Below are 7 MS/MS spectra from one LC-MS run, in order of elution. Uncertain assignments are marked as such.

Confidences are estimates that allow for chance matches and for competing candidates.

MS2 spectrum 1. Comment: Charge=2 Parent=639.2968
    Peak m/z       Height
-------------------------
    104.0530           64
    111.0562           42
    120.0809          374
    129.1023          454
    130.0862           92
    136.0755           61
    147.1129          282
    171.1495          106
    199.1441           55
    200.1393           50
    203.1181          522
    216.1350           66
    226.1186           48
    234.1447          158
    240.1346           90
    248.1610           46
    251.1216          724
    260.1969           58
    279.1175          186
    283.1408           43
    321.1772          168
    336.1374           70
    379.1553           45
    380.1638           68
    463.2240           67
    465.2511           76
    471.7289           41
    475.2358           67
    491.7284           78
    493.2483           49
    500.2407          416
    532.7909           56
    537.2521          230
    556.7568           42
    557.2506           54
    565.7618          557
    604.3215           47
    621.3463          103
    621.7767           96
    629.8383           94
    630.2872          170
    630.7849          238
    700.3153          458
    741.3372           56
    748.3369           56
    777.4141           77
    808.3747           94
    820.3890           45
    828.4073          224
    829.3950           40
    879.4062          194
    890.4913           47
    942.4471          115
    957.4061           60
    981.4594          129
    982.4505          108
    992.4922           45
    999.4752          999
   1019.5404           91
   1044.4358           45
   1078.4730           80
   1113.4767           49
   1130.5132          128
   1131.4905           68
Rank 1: FMGNKYSESSK (confidence 0.99)
Fragment matches: {"y1": 147.1129, "y2": 234.1447, "y3": 321.1772, "y5": 537.2521, "y6": 700.3153, "y7": 828.4073, "y8": 942.4471, "y8++": 471.7289, "y9": 999.4752, "y9++": 500.2407, "y10": 1130.5132, "y10++": 565.7618, "b2": 279.1175, "b3": 336.1374, "b6": 741.3372, "b8": 957.4061, "b9": 1044.4358, "y1-H2O": 129.1023, "y1-NH3": 130.0862, "y2-H2O": 216.1350, "y9-H2O": 981.4594, "y9-NH3": 982.4505, "y9-NH3++": 491.7284, "y10-H2O++": 556.7568, "y10-NH3++": 557.2506, "b10-H2O": 1113.4767, "a2": 251.1216, "precursor-H2O++": 630.2872, "precursor-NH3++": 630.7849, "Imm-M": 104.0530, "Imm-F": 120.0809, "Imm-Y": 136.0755}

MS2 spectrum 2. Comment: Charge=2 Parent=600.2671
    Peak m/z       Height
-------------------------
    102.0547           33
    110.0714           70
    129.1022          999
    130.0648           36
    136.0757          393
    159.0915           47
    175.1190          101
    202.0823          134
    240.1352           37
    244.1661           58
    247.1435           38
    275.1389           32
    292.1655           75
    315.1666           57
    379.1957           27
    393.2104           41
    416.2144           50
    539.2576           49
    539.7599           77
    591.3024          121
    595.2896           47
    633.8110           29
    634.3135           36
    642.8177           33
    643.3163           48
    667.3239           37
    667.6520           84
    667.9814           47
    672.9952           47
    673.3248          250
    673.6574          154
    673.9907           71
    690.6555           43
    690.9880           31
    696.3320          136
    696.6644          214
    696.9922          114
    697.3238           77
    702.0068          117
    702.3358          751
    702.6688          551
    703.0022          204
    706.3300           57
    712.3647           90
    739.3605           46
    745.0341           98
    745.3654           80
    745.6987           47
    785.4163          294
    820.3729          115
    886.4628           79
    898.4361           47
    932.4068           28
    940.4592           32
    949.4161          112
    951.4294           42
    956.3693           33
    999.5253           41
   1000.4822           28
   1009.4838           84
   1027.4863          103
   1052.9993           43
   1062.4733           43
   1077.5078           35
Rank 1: HGNTDAWC[+71.0371]PK (confidence 0.60); or other (confidence 0.40)
Fragment matches: {"y2": 244.1661, "y9": 1062.4733, "b8": 956.3693, "y1-H2O": 129.1022, "Imm-H": 110.0714, "Imm-W": 159.0915}

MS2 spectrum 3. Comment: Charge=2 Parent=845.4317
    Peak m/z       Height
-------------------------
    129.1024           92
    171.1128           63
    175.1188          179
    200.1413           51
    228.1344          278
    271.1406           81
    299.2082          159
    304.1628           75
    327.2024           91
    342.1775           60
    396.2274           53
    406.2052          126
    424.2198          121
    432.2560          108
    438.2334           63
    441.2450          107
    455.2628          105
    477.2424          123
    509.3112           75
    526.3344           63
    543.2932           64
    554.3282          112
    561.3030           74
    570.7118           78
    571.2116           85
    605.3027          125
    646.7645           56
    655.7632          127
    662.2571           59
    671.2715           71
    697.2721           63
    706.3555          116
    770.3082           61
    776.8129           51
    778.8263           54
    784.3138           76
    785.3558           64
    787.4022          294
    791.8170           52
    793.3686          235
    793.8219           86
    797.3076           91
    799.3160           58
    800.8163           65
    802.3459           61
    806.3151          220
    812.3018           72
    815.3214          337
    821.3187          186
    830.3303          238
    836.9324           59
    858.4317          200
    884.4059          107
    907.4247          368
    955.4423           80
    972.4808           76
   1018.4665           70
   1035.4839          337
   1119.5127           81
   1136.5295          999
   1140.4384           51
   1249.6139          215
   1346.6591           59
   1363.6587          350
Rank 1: VAGVNITQNSTGAAGSSR (confidence 0.99)
Fragment matches: {"y1": 175.1188, "y4": 406.2052, "y5": 477.2424, "y7": 605.3027, "y8": 706.3555, "y10": 907.4247, "y11": 1035.4839, "y12": 1136.5295, "y13": 1249.6139, "y14": 1363.6587, "b2": 171.1128, "b3": 228.1344, "b4": 327.2024, "b5": 441.2450, "b6": 554.3282, "y12-NH3": 1119.5127, "b5-NH3": 424.2198, "a3": 200.1413, "a4": 299.2082, "a6": 526.3344, "int. GVN": 271.1406, "int. AGVN": 342.1775}

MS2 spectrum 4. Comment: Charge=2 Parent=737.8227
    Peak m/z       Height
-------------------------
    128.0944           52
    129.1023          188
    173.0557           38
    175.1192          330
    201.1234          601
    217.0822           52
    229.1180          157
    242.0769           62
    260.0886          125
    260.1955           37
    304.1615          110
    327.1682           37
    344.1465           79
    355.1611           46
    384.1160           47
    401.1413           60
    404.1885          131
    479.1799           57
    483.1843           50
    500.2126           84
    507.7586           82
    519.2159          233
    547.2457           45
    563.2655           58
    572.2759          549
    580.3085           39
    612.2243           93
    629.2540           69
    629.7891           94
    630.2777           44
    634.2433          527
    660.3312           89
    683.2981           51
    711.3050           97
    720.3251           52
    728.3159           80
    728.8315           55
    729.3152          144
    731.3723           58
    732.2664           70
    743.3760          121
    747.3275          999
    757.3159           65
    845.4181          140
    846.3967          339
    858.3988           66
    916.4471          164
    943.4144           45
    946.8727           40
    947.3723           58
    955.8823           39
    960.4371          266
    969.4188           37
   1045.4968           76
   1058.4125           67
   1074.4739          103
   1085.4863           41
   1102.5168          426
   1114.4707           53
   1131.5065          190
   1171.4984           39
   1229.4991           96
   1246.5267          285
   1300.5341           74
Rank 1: DIDGNNVIDDNDR (confidence 0.99)
Fragment matches: {"y1": 175.1192, "y3": 404.1885, "y4": 519.2159, "y5": 634.2433, "y6": 747.3275, "y7": 846.3967, "y8": 960.4371, "y9": 1074.4739, "y10": 1131.5065, "y11": 1246.5267, "b2": 229.1180, "b3": 344.1465, "b6": 629.2540, "b7": 728.3159, "b12": 1300.5341, "y8-NH3": 943.4144, "y10-NH3": 1114.4707, "y11-NH3": 1229.4991, "b6-NH3": 612.2243, "a2": 201.1234, "precursor-NH3++": 729.3152, "int. DG": 173.0557, "int. DGNN": 401.1413}

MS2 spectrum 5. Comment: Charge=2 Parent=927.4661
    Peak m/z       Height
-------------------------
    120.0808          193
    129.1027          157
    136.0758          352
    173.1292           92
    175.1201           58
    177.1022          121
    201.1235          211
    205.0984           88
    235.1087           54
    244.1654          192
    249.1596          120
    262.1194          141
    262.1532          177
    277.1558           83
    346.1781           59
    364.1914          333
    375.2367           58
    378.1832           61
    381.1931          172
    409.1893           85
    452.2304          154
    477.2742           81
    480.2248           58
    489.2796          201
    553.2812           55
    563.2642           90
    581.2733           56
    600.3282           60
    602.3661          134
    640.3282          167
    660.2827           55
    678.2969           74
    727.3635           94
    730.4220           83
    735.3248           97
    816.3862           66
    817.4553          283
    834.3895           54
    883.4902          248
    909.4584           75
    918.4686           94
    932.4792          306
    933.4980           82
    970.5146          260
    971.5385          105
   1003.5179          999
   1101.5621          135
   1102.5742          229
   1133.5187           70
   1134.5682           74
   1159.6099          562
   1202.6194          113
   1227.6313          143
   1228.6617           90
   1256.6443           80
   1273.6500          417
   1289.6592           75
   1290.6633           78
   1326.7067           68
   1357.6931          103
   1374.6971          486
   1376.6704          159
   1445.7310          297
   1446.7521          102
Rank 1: GFGFATNGVADSQINISR (confidence 0.99)
Fragment matches: {"y1": 175.1201, "y2": 262.1532, "y3": 375.2367, "y4": 489.2796, "y5": 602.3661, "y6": 730.4220, "y7": 817.4553, "y8": 932.4792, "y9": 1003.5179, "y10": 1102.5742, "y11": 1159.6099, "y12": 1273.6500, "y13": 1374.6971, "y14": 1445.7310, "b2": 205.0984, "b3": 262.1194, "b4": 409.1893, "b5": 480.2248, "b6": 581.2733, "y12-NH3": 1256.6443, "y13-NH3": 1357.6931, "b6-H2O": 563.2642, "b7-NH3": 678.2969, "b9-NH3": 834.3895, "a2": 177.1022, "a4": 381.1931, "a5": 452.2304, "a6": 553.2812, "precursor-H2O++": 918.4686, "int. IS-CO": 173.1292, "int. IS": 201.1235, "Imm-F": 120.0808}

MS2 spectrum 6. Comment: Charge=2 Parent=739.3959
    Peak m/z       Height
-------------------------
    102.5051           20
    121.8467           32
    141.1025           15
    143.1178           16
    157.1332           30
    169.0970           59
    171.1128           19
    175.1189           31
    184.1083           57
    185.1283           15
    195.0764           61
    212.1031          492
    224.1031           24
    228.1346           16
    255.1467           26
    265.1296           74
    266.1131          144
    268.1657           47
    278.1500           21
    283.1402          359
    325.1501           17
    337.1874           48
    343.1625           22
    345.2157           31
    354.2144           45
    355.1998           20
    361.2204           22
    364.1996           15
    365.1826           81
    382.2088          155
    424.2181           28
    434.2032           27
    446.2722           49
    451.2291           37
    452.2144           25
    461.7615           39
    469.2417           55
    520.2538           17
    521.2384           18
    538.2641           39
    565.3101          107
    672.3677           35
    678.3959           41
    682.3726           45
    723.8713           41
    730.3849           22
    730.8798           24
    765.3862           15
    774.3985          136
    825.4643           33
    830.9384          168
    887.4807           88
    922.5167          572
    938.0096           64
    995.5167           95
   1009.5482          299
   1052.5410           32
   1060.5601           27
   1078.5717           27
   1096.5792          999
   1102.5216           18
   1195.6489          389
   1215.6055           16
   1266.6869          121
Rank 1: NPAVSSPFIGFSVR (confidence 0.99)
Fragment matches: {"y1": 175.1189, "y3": 361.2204, "y5": 565.3101, "y6": 678.3959, "y7": 825.4643, "y8": 922.5167, "y8++": 461.7615, "y9": 1009.5482, "y10": 1096.5792, "y11": 1195.6489, "y12": 1266.6869, "y13++": 682.3726, "b2": 212.1031, "b3": 283.1402, "b4": 382.2088, "b5": 469.2417, "y10-H2O": 1078.5717, "b2-NH3": 195.0764, "b3-H2O": 265.1296, "b3-NH3": 266.1131, "b4-H2O": 364.1996, "b4-NH3": 365.1826, "b5-H2O": 451.2291, "b5-NH3": 452.2144, "b6-H2O": 538.2641, "a2": 184.1083, "a3": 255.1467, "a4": 354.2144, "precursor-H2O++": 730.3849, "precursor-NH3++": 730.8798, "int. PA-CO": 141.1025, "int. AV-CO": 143.1178, "int. PA": 169.0970, "int. AV": 171.1128, "int. PAV": 268.1657, "int. PAVS": 355.1998}

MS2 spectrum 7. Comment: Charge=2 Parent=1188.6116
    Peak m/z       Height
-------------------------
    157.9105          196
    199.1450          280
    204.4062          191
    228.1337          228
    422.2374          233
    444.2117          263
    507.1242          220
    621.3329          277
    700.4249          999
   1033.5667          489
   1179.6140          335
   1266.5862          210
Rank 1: QVASISANNDETIGELIAQAFGK (confidence 0.60); or other (confidence 0.40)
Fragment matches: {"y4": 422.2374, "y6": 621.3329, "y10": 1033.5667, "b2": 228.1337, "precursor-H2O++": 1179.6140}

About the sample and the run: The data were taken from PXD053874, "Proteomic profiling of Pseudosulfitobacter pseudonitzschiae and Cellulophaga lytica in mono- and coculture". The study's record names Cellulophaga lytica and Pseudosulfitobacter pseudonitzschiae. The sample: material: cells from agar colonies; medium: RMAR agar (1.2% agar). Digest: trypsin. Acquisition details: instrument Orbitrap Exploris 480, fragmentation HCD.